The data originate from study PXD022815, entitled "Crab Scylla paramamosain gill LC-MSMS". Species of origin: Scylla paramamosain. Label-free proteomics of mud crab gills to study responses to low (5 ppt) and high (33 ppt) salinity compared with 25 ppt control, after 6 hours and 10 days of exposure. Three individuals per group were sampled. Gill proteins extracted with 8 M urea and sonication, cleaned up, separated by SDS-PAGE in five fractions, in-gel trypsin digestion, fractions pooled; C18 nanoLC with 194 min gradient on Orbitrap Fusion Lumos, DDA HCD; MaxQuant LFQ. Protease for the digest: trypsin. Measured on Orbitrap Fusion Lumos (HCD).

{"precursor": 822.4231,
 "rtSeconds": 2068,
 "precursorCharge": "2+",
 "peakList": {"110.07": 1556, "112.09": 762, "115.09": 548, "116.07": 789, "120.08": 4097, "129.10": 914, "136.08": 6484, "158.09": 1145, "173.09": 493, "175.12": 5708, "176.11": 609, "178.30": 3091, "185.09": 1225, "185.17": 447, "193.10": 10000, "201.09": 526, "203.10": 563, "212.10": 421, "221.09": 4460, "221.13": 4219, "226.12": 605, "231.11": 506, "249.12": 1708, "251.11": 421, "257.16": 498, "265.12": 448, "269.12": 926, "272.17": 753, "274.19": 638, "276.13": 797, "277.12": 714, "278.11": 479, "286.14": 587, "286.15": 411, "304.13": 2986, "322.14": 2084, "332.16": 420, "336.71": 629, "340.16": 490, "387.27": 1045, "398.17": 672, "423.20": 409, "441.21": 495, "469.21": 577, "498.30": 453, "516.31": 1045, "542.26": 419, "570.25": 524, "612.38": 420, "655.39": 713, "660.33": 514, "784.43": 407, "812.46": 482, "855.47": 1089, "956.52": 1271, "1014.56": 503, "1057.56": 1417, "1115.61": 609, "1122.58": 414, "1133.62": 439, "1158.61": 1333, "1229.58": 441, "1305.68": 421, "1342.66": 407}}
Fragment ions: y1 +R at 175.12; y2 +V at 274.19; y3 +I at 387.27; y4 +E at 516.31; b2 +GY at 221.09; b3 +T at 322.14; b4 +F at 469.21; b5 +T at 570.25; y1-NH3 at 158.09; y2-NH3 at 257.16; y4-H2O at 498.30; y5-NH3 at 655.39; y6-NH3 at 784.43; y7-NH3 at 855.47; y8-NH3 at 956.52; y9-NH3 at 1057.56; y10-NH3 at 1158.61; y11-NH3 at 1305.68; b3-H2O at 304.13; a2 at 193.10; a4 at 441.21; a5 at 542.26; int. TA at 173.09; int. TT-H2O at 185.09; int. AE at 201.09; int. TT at 203.10; int. TF-CO at 221.13; int. TF-H2O at 231.11; int. TF at 249.12; int. YT at 265.12; int. ER at 286.15; R-NH3 immonium at 112.09; F immonium at 120.08; Y immonium at 136.08
Peptide call: GYTFTTTAEREIVR (99%)
PTMs: none
Monoisotopic mass: 1642.8315 Da
Error: +0.1 ppm
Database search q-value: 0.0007
Stretches of unproven order: G1-Y2, T6-R10